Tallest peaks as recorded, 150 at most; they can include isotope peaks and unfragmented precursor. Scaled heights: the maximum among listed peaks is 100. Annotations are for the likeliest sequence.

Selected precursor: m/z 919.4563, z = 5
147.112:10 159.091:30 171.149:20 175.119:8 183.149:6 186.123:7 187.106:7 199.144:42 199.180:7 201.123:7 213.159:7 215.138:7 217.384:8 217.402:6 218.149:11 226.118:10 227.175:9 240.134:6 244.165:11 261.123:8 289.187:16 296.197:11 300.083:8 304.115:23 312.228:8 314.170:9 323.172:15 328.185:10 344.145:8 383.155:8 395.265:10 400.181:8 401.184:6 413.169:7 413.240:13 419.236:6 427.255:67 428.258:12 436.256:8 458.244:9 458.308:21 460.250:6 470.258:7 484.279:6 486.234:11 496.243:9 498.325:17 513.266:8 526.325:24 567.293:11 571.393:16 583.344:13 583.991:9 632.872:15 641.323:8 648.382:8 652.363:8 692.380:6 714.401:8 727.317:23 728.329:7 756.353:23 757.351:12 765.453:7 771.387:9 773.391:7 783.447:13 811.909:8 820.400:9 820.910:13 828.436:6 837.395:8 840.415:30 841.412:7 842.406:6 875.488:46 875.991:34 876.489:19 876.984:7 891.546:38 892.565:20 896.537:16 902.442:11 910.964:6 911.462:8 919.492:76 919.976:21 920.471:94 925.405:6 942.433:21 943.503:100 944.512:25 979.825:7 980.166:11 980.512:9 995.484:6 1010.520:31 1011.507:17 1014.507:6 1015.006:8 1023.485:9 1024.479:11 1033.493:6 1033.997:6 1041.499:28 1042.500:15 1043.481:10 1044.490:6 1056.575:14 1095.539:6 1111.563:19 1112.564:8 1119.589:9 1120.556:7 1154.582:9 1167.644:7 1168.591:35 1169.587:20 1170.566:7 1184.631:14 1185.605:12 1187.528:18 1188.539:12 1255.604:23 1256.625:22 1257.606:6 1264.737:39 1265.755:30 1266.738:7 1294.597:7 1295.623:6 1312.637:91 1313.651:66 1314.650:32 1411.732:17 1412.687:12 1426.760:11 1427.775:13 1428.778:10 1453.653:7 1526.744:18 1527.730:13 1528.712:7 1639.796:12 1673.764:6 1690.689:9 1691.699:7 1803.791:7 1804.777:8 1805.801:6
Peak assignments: 147.112 is y1 +K, 244.165 is y2 +P, 891.546 is y8, 1264.737 is y11 +PYI, 632.872 is y11^2, 714.401 is y12^2 +Y, 875.488 is y15^2 +PPQ, 583.991 is y15^3, 400.181 is b4, 513.266 is b5 +L, 641.323 is b6 +Q, 756.353 is b7 +D, 942.433 is b8 +W, 1041.499 is b9 +V, 1154.582 is b10 +I, 383.155 is b4-NH3, 496.243 is b5-NH3, 925.405 is b8-NH3, 1023.485 is b9-H2O, 1024.479 is b9-NH3, 323.172 is int PPQ, 328.185 is int VID, 344.145 is int IDD, 401.184 is int DWV, 419.236 is int IPAH, 486.234 is int PPQY, 648.382 is int PAHITK, 159.091 is imm(W), 757.351 is b7+i, 875.991 is y15^2+i, 876.489 is y15^2+2i, 876.984 is y15^2+3i, 1042.500 is b9+i
Putative peptide: QDGVLQDWVIDDC(cam)IGNWWRPNFEPPQYPYIPAHITKPK
Match confidence: fairly confident
Alternative assignments: n/a
Mods: carbamidomethylation on C13 | Formula: C214H306N54O58S | Calculated monoisotopic mass: 4592.2376 Da | Backbone bonds with an ion: 13 of 37 | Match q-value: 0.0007 | Taxon: Bos taurus
Looks chimeric with: VVLDVGSGTGILC(cam)MFAAK (2+, m/z 919.48): 199.144 is b2, 218.149 is y2, 289.187 is y3, 312.228 is b3, 427.255 is b4, 436.256 is y4, 526.325 is b5, 567.293 is y5, 583.344 is b6, 1010.520 is y9, 1111.563 is y10, 1168.591 is y11, 1312.637 is y13

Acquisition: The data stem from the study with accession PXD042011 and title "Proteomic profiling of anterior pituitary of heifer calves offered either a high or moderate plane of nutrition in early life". Biological source: Bos taurus. The proteins were cleaved with trypsin. Fragmentation by HCD; spectra measured on Q Exactive HF.